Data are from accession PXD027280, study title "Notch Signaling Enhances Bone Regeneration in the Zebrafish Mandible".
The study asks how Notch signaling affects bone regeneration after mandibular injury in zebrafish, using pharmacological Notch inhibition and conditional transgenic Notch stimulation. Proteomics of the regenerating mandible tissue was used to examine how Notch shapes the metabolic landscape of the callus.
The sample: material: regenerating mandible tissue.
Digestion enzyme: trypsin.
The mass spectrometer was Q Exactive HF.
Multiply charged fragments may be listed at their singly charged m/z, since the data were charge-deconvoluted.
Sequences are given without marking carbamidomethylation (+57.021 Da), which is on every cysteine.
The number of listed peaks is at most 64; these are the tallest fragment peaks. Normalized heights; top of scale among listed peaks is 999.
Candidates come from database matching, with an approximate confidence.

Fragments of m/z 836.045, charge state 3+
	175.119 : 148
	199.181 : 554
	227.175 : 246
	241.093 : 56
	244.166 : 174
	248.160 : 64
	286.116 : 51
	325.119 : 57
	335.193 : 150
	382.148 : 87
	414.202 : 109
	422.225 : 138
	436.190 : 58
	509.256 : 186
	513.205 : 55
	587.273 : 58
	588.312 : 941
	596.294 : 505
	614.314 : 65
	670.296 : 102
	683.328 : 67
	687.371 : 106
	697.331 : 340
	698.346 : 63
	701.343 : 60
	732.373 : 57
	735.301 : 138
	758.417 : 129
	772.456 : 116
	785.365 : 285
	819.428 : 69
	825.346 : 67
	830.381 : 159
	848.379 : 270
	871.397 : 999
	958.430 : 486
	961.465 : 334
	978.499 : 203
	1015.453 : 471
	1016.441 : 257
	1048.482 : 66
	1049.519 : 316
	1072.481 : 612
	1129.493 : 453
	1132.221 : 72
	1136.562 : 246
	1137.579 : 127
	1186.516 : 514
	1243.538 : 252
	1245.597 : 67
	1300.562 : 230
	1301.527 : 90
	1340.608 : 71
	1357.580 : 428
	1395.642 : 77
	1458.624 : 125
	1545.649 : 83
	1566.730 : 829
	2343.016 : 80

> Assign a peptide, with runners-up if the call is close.
LLDGGASSM[Oxidation]ISTGGGGGGGSSSTSSSSTK (99%)

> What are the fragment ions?
199.181 a2, 227.175 b2, 248.160 y2, 335.193 y3, 422.225 y4, 509.256 y5, 596.294 y6, 614.314 b7, 670.296 y17-H2O++, 683.328 b8-H2O, 697.331 y7, 701.343 b8, 848.379 b9, 871.397 y9, 958.430 y10, 961.465 b10, 1015.453 y11, 1048.482 b11, 1072.481 y12, 1129.493 y13, 1186.516 y14, 1243.538 y15, 1300.562 y16, 1357.580 y17, 1458.624 y18, 1545.649 y19